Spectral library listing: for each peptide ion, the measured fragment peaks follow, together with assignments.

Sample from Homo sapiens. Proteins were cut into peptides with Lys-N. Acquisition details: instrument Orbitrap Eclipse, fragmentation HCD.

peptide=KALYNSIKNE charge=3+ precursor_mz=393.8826
120.081 20
129.102 100
136.075 38 imm(Y)
140.126 7
141.101 8
147.112 9
159.091 11
166.086 8
173.128 10
197.165 9
229.038 15
313.223 20 b3+
330.179 14 b6-H2O++
373.167 9 y3-NH3+
390.198 27 y3+
403.131 8
476.284 12 b4+
503.283 13 y4+
526.278 12 y9++
590.324 12 b5+
973.482 8
1213.062 8
Reliability: 99%